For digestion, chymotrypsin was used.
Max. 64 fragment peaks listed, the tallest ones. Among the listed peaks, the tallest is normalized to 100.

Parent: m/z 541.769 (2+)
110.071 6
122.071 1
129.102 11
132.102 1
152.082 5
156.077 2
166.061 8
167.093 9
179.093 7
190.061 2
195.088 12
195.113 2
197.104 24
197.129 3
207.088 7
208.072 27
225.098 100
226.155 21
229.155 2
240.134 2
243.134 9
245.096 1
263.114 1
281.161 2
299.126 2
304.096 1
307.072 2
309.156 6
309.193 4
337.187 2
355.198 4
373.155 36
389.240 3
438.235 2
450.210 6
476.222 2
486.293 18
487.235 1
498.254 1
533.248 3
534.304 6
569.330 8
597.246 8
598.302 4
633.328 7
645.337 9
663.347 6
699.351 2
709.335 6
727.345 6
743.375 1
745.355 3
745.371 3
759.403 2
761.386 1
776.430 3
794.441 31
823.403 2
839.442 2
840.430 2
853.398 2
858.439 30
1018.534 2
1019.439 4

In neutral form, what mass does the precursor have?
It is 1081.523 Da, since (m/z − 1.00728) × 2 gives that value.

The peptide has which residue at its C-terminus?
Leucine or isoleucine (L/I)

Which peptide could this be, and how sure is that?
SHPQM[Oxidation]PKEL, 99%

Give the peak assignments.
110.071  immonium H
132.102  y1
197.104  a2
207.088  b2-H2O
225.098  b2
226.155  int PK
243.134  y2-H2O
245.096  int M[Oxidation]P
299.126  b5++
337.187  int PKE-H2O
355.198  int PKE
373.155  int PQM[Oxidation]
389.240  y3
450.210  b4
476.222  b8++
486.293  y4
498.254  y8++
533.248  b5-CH4SO
569.330  y5-CH4SO
597.246  b5
598.302  int PQM[Oxidation]PK
633.328  y5
727.345  int PQM[Oxidation]PKE
743.375  y6-H2O
761.386  y6
794.441  y7-CH4SO
840.430  y7-H2O
858.439  y7

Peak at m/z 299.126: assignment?
For m/z 299.126, the assignment is b5++: the first 5 residues (SHPQM), charge 2+.

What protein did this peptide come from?
T-complex protein 1 subunit epsilon (cct-5, P47209), residues 234 to 242.

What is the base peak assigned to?
Peak m/z 225.098 -> b2: the first 2 residues (SH), charge 1+.